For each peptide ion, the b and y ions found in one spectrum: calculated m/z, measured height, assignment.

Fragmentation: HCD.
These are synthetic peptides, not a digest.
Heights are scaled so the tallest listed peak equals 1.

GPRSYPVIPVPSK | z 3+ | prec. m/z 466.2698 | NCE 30
m_z = 331.198 | ab = 1.000 | label = y3;
m_z = 757.399 | ab = 0.740 | label = b7;
m_z = 527.319 | ab = 0.528 | label = y5;
m_z = 329.669 | ab = 0.471 | label = b6(2+);
m_z = 264.163 | ab = 0.125 | label = y5(2+);
m_z = 561.278 | ab = 0.111 | label = b5;
m_z = 640.403 | ab = 0.101 | label = y6;
m_z = 870.483 | ab = 0.086 | label = b8;
m_z = 379.203 | ab = 0.085 | label = b7(2+);
m_z = 147.113 | ab = 0.070 | label = y1;
m_z = 234.145 | ab = 0.070 | label = y2;
m_z = 430.266 | ab = 0.046 | label = y4;
m_z = 739.471 | ab = 0.013 | label = y7;
m_z = 320.705 | ab = 0.013 | label = y6(2+);
m_z = 658.331 | ab = 0.009 | label = b6;
m_z = 311.183 | ab = 0.008 | label = b3;
m_z = 435.745 | ab = 0.006 | label = b8(2+)

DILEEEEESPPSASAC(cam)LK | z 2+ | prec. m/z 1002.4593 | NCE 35
m_z = 930.471 | ab = 1.000 | label = y9;
m_z = 229.118 | ab = 0.326 | label = b2;
m_z = 1017.503 | ab = 0.278 | label = y10;
m_z = 342.202 | ab = 0.188 | label = b3;
m_z = 578.297 | ab = 0.188 | label = y5;
m_z = 833.419 | ab = 0.187 | label = y8;
m_z = 420.228 | ab = 0.138 | label = y3;
m_z = 471.245 | ab = 0.133 | label = b4;
m_z = 491.265 | ab = 0.106 | label = y4;
m_z = 1146.546 | ab = 0.081 | label = y11;
m_z = 600.288 | ab = 0.080 | label = b5;
m_z = 649.334 | ab = 0.079 | label = y6;
m_z = 1275.589 | ab = 0.072 | label = y12;
m_z = 729.330 | ab = 0.062 | label = b6;
m_z = 736.366 | ab = 0.057 | label = y7;
m_z = 147.113 | ab = 0.056 | label = y1;
m_z = 260.197 | ab = 0.052 | label = y2;
m_z = 1404.631 | ab = 0.043 | label = y13;
m_z = 465.739 | ab = 0.035 | label = y9(2+);
m_z = 858.373 | ab = 0.031 | label = b7;
m_z = 1533.674 | ab = 0.016 | label = y14

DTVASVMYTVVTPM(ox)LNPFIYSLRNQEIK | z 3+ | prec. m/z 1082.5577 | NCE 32
m_z = 990.025 | ab = 1.000 | label = y16(2+);
m_z = 1507.827 | ab = 0.835 | label = y12;
m_z = 1040.548 | ab = 0.534 | label = y17(2+);
m_z = 573.288 | ab = 0.527 | label = b6;
m_z = 387.187 | ab = 0.504 | label = b4;
m_z = 1150.621 | ab = 0.480 | label = y9;
m_z = 316.150 | ab = 0.425 | label = b3;
m_z = 147.113 | ab = 0.381 | label = y1;
m_z = 474.219 | ab = 0.365 | label = b5;
m_z = 987.558 | ab = 0.323 | label = y8;
m_z = 1090.083 | ab = 0.320 | label = y18(2+);
m_z = 217.082 | ab = 0.300 | label = b2;
m_z = 260.197 | ab = 0.286 | label = y2;
m_z = 1621.870 | ab = 0.254 | label = y13;
m_z = 1190.141 | ab = 0.239 | label = y20(2+);
m_z = 1337.193 | ab = 0.182 | label = y22(2+);
m_z = 704.328 | ab = 0.117 | label = b7

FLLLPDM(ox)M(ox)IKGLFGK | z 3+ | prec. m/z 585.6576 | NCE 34
m_z = 634.823 | ab = 1.000 | label = y11(2+);
m_z = 261.158 | ab = 0.804 | label = y5(2+);
m_z = 261.160 | ab = 0.804 | label = b2;
m_z = 374.244 | ab = 0.241 | label = b3;
m_z = 204.134 | ab = 0.201 | label = y2;
m_z = 691.365 | ab = 0.152 | label = y12(2+);
m_z = 351.203 | ab = 0.149 | label = y3;
m_z = 521.308 | ab = 0.126 | label = y5;
m_z = 649.403 | ab = 0.102 | label = y6;
m_z = 528.783 | ab = 0.100 | label = y9(2+);
m_z = 586.296 | ab = 0.081 | label = y10(2+);
m_z = 147.113 | ab = 0.080 | label = y1;
m_z = 1268.638 | ab = 0.055 | label = y11;
m_z = 762.487 | ab = 0.046 | label = y7;
m_z = 1171.585 | ab = 0.030 | label = y10;
m_z = 464.287 | ab = 0.023 | label = y4;
m_z = 1056.558 | ab = 0.023 | label = y9;
m_z = 747.907 | ab = 0.023 | label = y13(2+);
m_z = 909.523 | ab = 0.022 | label = y8;
m_z = 487.328 | ab = 0.013 | label = b4;
m_z = 455.265 | ab = 0.009 | label = y8(2+)

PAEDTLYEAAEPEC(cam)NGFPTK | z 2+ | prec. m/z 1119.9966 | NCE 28
m_z = 1049.472 | ab = 1.000 | label = y9;
m_z = 345.213 | ab = 0.554 | label = y3;
m_z = 413.167 | ab = 0.530 | label = b4;
m_z = 1320.589 | ab = 0.406 | label = y12;
m_z = 627.298 | ab = 0.382 | label = b6;
m_z = 1249.552 | ab = 0.369 | label = y11;
m_z = 1178.515 | ab = 0.325 | label = y10;
m_z = 1449.631 | ab = 0.318 | label = y13;
m_z = 1612.695 | ab = 0.279 | label = y14;
m_z = 919.404 | ab = 0.262 | label = b8;
m_z = 298.140 | ab = 0.262 | label = b3;
m_z = 1190.521 | ab = 0.248 | label = b11;
m_z = 514.214 | ab = 0.245 | label = b5;
m_z = 790.362 | ab = 0.233 | label = b7;
m_z = 990.441 | ab = 0.231 | label = b9;
m_z = 1061.479 | ab = 0.172 | label = b10;
m_z = 169.097 | ab = 0.104 | label = b2;
m_z = 823.377 | ab = 0.089 | label = y7;
m_z = 549.303 | ab = 0.083 | label = y5;
m_z = 663.346 | ab = 0.058 | label = y6;
m_z = 492.282 | ab = 0.057 | label = y4;
m_z = 1725.779 | ab = 0.049 | label = y15;
m_z = 147.113 | ab = 0.039 | label = y1;
m_z = 248.160 | ab = 0.034 | label = y2;
m_z = 952.419 | ab = 0.027 | label = y8;
m_z = 1826.827 | ab = 0.023 | label = y16;
m_z = 1894.780 | ab = 0.020 | label = b17

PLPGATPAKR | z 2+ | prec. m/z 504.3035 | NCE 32
m_z = 399.235 | ab = 1.000 | label = y8(2+);
m_z = 797.463 | ab = 0.566 | label = y8;
m_z = 700.410 | ab = 0.134 | label = y7;
m_z = 211.144 | ab = 0.120 | label = b2;
m_z = 471.304 | ab = 0.100 | label = y4;
m_z = 175.119 | ab = 0.053 | label = y1;
m_z = 572.352 | ab = 0.048 | label = y5;
m_z = 643.389 | ab = 0.046 | label = y6;
m_z = 455.777 | ab = 0.036 | label = y9(2+);
m_z = 350.709 | ab = 0.027 | label = y7(2+);
m_z = 910.547 | ab = 0.009 | label = y9

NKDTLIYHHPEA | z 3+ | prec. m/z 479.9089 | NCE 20
m_z = 561.788 | ab = 1.000 | label = b9(2+);
m_z = 316.150 | ab = 0.660 | label = y3;
m_z = 572.304 | ab = 0.628 | label = b5;
m_z = 598.291 | ab = 0.539 | label = y10(2+);
m_z = 753.331 | ab = 0.489 | label = y6;
m_z = 377.169 | ab = 0.282 | label = y6(2+);
m_z = 685.388 | ab = 0.264 | label = b6;
m_z = 590.268 | ab = 0.252 | label = y5;
m_z = 674.836 | ab = 0.175 | label = b11(2+);
m_z = 433.711 | ab = 0.169 | label = y7(2+);
m_z = 662.338 | ab = 0.137 | label = y11(2+);
m_z = 459.220 | ab = 0.115 | label = b4;
m_z = 453.209 | ab = 0.107 | label = y4;
m_z = 540.777 | ab = 0.097 | label = y9(2+);
m_z = 493.259 | ab = 0.091 | label = b8(2+);
m_z = 866.416 | ab = 0.087 | label = y7;
m_z = 985.510 | ab = 0.078 | label = b8;
m_z = 358.172 | ab = 0.071 | label = b3;
m_z = 243.145 | ab = 0.056 | label = b2;
m_z = 343.198 | ab = 0.055 | label = b6(2+);
m_z = 295.638 | ab = 0.054 | label = y5(2+);
m_z = 610.315 | ab = 0.047 | label = b10(2+);
m_z = 848.451 | ab = 0.037 | label = b7;
m_z = 286.656 | ab = 0.028 | label = b5(2+);
m_z = 490.253 | ab = 0.027 | label = y8(2+);
m_z = 219.098 | ab = 0.025 | label = y2;
m_z = 424.729 | ab = 0.009 | label = b7(2+)

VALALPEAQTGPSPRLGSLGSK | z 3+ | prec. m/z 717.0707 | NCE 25
m_z = 841.447 | ab = 1.000 | label = y17(2+);
m_z = 355.234 | ab = 0.177 | label = b4;
m_z = 897.989 | ab = 0.137 | label = y18(2+);
m_z = 933.508 | ab = 0.106 | label = y19(2+);
m_z = 468.318 | ab = 0.100 | label = b5;
m_z = 284.197 | ab = 0.083 | label = b3;
m_z = 990.050 | ab = 0.058 | label = y20(2+);
m_z = 171.113 | ab = 0.048 | label = b2;
m_z = 728.399 | ab = 0.031 | label = y15(2+);
m_z = 792.921 | ab = 0.024 | label = y16(2+);
m_z = 1025.568 | ab = 0.016 | label = y21(2+);
m_z = 578.328 | ab = 0.015 | label = y12(2+);
m_z = 147.113 | ab = 0.009 | label = y1;
m_z = 692.881 | ab = 0.009 | label = y14(2+);
m_z = 1098.627 | ab = 0.006 | label = y11;
m_z = 1155.648 | ab = 0.006 | label = y12;
m_z = 628.852 | ab = 0.006 | label = y13(2+);
m_z = 1256.696 | ab = 0.006 | label = y13

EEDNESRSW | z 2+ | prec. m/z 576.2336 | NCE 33
m_z = 535.262 | ab = 1.000 | label = y4;
m_z = 893.375 | ab = 0.764 | label = y7;
m_z = 664.305 | ab = 0.498 | label = y5;
m_z = 778.348 | ab = 0.398 | label = y6;
m_z = 448.230 | ab = 0.229 | label = y3;
m_z = 292.129 | ab = 0.202 | label = y2;
m_z = 205.097 | ab = 0.177 | label = y1;
m_z = 259.092 | ab = 0.106 | label = b2;
m_z = 1022.417 | ab = 0.062 | label = y8;
m_z = 860.338 | ab = 0.043 | label = b7;
m_z = 947.370 | ab = 0.030 | label = b8;
m_z = 389.678 | ab = 0.017 | label = y6(2+);
m_z = 374.119 | ab = 0.016 | label = b3;
m_z = 488.162 | ab = 0.012 | label = b4;
m_z = 617.205 | ab = 0.009 | label = b5